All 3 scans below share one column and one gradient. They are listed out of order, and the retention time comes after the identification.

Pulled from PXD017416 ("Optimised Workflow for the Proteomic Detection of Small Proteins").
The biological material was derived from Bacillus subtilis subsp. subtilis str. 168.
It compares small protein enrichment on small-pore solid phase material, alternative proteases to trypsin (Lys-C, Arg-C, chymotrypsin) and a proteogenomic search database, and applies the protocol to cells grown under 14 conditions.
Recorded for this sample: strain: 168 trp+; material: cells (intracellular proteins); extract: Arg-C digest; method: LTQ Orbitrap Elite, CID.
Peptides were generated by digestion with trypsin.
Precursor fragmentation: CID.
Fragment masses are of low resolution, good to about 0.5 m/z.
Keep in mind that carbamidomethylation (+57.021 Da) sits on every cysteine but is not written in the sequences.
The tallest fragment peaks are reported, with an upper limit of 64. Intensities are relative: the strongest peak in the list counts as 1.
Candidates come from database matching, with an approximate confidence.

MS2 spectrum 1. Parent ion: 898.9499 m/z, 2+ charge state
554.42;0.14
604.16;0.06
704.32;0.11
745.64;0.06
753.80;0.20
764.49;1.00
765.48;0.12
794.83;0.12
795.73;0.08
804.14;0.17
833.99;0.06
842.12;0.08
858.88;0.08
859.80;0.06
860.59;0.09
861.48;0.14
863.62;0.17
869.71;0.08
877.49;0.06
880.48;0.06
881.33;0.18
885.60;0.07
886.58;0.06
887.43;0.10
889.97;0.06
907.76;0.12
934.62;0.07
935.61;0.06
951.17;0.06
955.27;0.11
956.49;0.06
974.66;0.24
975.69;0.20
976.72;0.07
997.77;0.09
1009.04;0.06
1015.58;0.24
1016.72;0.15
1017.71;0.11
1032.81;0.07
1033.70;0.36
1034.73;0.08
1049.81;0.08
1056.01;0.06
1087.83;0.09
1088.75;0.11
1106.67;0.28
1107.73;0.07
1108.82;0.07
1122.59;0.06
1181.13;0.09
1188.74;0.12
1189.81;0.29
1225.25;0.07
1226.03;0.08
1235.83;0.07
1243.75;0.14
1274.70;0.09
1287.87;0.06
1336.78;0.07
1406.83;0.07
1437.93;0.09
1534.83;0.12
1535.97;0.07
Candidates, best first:
1. IFVTTEGWVPIYEKD: almost certain, 99%
Labelled peaks: 554.42 (y4+), 764.49 (y6+), 765.48 (y6+ M+1), 863.62 (y7+), 934.62 (b8+), 1015.58 (b9-H2O+), 1016.72 (b9-H2O+ M+1), 1033.70 (b9+), 1034.73 (b9+ M+1), 1106.67 (y9+), 1107.73 (y9+ M+1), 1235.83 (y10+), 1243.75 (b11+), 1336.78 (y11+), 1406.83 (b12+), 1437.93 (y12+)
RT (min): 51.1

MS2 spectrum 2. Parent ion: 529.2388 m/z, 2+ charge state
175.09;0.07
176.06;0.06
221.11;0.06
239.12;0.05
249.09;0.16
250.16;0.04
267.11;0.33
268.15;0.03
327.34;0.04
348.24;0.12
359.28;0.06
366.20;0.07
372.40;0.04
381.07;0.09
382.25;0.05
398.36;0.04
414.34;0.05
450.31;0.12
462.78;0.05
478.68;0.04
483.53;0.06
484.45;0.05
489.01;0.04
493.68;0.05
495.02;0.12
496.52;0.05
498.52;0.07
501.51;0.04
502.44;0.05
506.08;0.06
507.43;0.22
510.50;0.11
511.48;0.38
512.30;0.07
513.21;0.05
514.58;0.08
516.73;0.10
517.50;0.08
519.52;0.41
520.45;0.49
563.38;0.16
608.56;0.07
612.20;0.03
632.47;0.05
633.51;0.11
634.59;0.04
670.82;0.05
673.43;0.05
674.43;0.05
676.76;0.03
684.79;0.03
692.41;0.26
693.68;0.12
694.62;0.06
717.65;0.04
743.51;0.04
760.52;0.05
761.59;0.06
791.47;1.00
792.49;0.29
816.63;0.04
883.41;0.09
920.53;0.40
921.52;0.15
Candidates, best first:
1. HEVELCDR: almost certain, 99%
Labelled peaks: 239.12 (a2+), 249.09 (b2-H2O+), 267.11 (b2+), 348.24 (b3-H2O+), 366.20 (b3+), 450.31 (y3+), 520.45 (parent-H2O++), 563.38 (y4+), 692.41 (y5+), 791.47 (y6+), 792.49 (y6+ M+1), 883.41 (b7+), 920.53 (y7+), 921.52 (y7+ M+1)
RT (min): 13.7

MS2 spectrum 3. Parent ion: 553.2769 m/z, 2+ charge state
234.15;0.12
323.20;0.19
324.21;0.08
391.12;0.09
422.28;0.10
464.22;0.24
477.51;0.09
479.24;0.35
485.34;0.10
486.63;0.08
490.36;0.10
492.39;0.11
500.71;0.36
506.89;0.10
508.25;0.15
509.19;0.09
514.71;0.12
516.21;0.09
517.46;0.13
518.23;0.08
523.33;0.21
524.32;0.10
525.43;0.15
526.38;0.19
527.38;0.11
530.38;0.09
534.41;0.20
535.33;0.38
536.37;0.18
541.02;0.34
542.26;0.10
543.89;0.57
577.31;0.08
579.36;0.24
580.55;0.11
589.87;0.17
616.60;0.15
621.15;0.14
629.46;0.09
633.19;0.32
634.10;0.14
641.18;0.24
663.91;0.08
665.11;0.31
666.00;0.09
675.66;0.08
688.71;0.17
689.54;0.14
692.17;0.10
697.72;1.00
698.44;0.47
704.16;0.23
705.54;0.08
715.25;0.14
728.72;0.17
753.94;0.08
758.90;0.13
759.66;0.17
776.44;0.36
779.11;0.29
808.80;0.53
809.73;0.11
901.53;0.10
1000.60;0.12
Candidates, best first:
1. SLLGNMVEGVS: almost certain, 98%
Labelled peaks: 391.12 (y4+), 485.34 (b5+), 490.36 (y5+), 543.89 (parent-H2O++), 621.15 (y6+), 715.25 (b7+), 901.53 (b9+), 1000.60 (b10+)
RT (min): 49.0